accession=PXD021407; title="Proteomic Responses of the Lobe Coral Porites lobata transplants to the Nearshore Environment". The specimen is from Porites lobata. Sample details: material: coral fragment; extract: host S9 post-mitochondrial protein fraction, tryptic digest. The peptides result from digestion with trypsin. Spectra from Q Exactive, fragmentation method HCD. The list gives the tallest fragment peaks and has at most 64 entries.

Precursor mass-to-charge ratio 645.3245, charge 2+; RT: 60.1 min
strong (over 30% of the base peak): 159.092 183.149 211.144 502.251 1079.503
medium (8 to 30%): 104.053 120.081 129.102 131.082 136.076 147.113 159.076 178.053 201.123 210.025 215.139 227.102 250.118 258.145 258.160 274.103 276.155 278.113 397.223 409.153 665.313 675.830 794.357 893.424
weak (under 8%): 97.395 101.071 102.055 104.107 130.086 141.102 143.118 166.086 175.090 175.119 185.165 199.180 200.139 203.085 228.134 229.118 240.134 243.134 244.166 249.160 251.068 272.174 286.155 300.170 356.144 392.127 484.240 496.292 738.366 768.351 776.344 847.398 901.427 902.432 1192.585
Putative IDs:
1) PLWVEYPEEK (confidence 99%)
Chemical formula: C62H88N12O18
Monoisotopic mass: 1288.6340 Da
Error: +0.4 ppm
Explained intensity: 64%
Bonds covered: 8 of 9
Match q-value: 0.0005
Source protein: Glucosidase II subunit alpha (PLOB_00041406, A0ABN8PC39)
Position in protein: 567-576
Taxon: Porites lobata
Precursor neutral mass: 1288.634 Da
Annotated peaks: immonium E (102.055), y1-H2O (129.102), y1-NH3 (130.086), immonium Y (136.076), y1 (147.113), immonium W (159.092), a2 (183.149), int(VE-CO) (201.123), b2 (211.144), int(PE) (227.102), int(VE) (229.118), y2-H2O (258.145), int(WV-CO) (258.160), int(LW-CO) (272.174), y2 (276.155), int(WV) (286.155), int(LW) (300.170), int(PEE) (356.144), b3 (397.223), y4-H2O (484.240), b4 (496.292), y4 (502.251), y5 (665.313), y6-H2O (776.344), y6 (794.357), y7 (893.424), y8 (1079.503), y9 (1192.585)